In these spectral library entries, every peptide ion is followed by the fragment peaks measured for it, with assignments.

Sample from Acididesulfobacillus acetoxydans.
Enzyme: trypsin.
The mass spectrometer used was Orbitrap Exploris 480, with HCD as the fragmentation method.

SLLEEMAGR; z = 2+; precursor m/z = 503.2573
<pre>
982.5383=16.6
906.4705=10.5
878.4809=9.7
867.4977=12.3
807.4089=11.5
805.3909=99.2 "y7"
804.4742=13.6
796.4397=41.0
779.4122=5.2
752.4793=5.8
733.4427=6.9
710.3600=7.4
706.3256=14.9
705.4020=4.4
692.3067=91.5 "y6"
681.3928=10.0
678.3369=5.3
674.2994=10.4 "y6-H2O"
662.8560=6.4
662.4018=7.8
650.3342=8.3
640.3766=6.8
617.3674=16.0
590.8450=5.9
563.2632=68.2 "y5"
559.2545=28.9
552.3187=5.2
541.3086=11.8
522.2367=5.5
515.3289=6.2
494.2390=6.4
491.7721=6.6
448.2555=11.5
434.2172=20.4 "y4"
375.2388=7.0
314.2108=6.3 "b3"
303.1781=11.7 "y3"
301.1910=15.2
274.1885=11.5
243.1353=13.6 "int. LE"
233.1656=9.2
232.1421=5.3 "y2"
229.1194=26.4
215.1404=12.5 "int. LE-CO"
209.1045=49.8 "y4-NH3²⁺"
204.1354=5.8
201.1244=76.8 "b2"
199.1812=6.5
199.1454=9.9
198.0889=10.1
183.1498=6.0
181.1096=23.8
175.1220=6.0 "y1"
173.1475=5.2
173.1293=100.0 "a2"
171.1503=21.5
157.1342=4.4
147.1137=17.4
136.0765=12.8
130.0869=13.7
129.1028=46.6
120.0811=23.5
110.0719=28.7
102.0556=7.3 "imm. E"
</pre>
Conf.: 99%

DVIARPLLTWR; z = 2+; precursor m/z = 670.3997
<pre>
1165.6759=20.1 "b10"
1137.6786=12.2 "a10"
1126.6123=10.0
1114.5431=9.9
1108.6604=14.9 "y9-NH3"
995.5825=30.6 "y8-NH3"
982.4929=10.5
979.6029=21.0 "b9"
976.0098=10.3
948.5235=16.2
947.5217=10.5
939.5493=10.1
924.5458=13.7 "y7-NH3"
894.5153=10.4
883.4762=16.3
878.5554=15.4 "b8"
844.4637=12.3
835.4407=36.1
834.4362=24.6
785.4729=54.3 "y6"
779.4338=54.2
775.4232=10.0
770.9194=15.6
770.4209=13.5
765.4673=18.7 "b7"
718.8860=25.6
701.3766=12.2
694.4260=19.1
673.3922=17.0
668.3636=10.7
665.0159=9.7
664.3392=14.8
662.3810=15.3
661.8895=27.8 "p-NH3²⁺"
661.3906=20.1 "p-H2O²⁺"
648.3857=20.4
631.3563=47.2
612.8851=100.0 "y10²⁺"
561.3027=10.4
555.3282=14.8 "b5"
474.2766=57.2
446.2796=10.9
344.1719=10.6 "y2-NH3"
341.2229=10.5
244.1660=10.5
228.1354=18.2
218.1514=12.9
215.1037=26.9 "b2"
213.1608=29.8
200.1410=10.7
187.1088=18.2 "a2"
185.1657=63.6
175.1198=53.2 "y1"
171.1146=13.1
159.0930=20.0 "imm. W"
147.1137=17.3
143.1191=22.9
136.0763=42.1
130.0873=12.1
129.1027=44.7
120.0814=20.5
110.0719=15.4
102.0556=15.4
101.0716=20.3
</pre>
Conf.: 99%

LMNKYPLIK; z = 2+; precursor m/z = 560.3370
<pre>
1017.5534=6.3
1006.5826=22.1 "y8"
989.5597=6.1 "y8-NH3"
973.5582=11.2 "b8"
906.5233=18.9
905.5173=8.2
892.4656=5.7
877.4360=13.6
876.5532=26.2
876.4088=13.4
875.5383=100.0 "y7"
864.4658=9.9
860.4738=38.9 "b7"
858.5192=10.6 "y7-NH3"
843.4548=6.0 "b7-NH3"
832.4827=6.8 "a7"
807.4500=5.2
762.4963=7.3
761.5046=27.5
747.4019=9.6
746.4065=6.2
745.3896=10.4
729.4326=21.3
694.3560=12.7
650.3350=27.0 "b5"
633.4053=54.8 "y5"
632.3274=6.5 "b5-H2O"
616.3461=26.2
615.3921=8.9
593.3029=10.0
551.8267=11.8 "p-NH3²⁺"
537.2563=6.5
503.7933=50.9 "y8²⁺"
495.2809=9.8 "y8-NH3²⁺"
488.2922=5.2
487.2811=14.5 "b8²⁺"
481.2611=12.5
470.3355=87.3 "y4"
438.2730=38.4 "y7²⁺"
430.2738=8.2
429.7605=10.2 "y7-NH3²⁺"
416.7453=6.8
406.2133=6.6 "int. NKY"
374.1978=15.5 "b6²⁺"
360.2030=5.9
359.1783=7.7 "b3"
324.2314=8.5 "int. PLI"
260.1979=29.3 "y2"
246.0926=6.8 "int. MN"
245.1329=26.7 "b2"
243.1437=21.2
242.1879=5.2 "y2-H2O"
226.1204=11.8
217.1378=93.8 "a2"
215.1400=11.0
211.1457=9.2 "int. PL"
197.1297=5.2
185.1659=13.2
175.1201=7.8
169.1343=79.0
147.1134=59.7 "y1"
130.0869=30.4 "y1-NH3"
129.1028=52.9 "y1-H2O"
104.0534=21.8 "imm. M"
</pre>
Conf.: 99%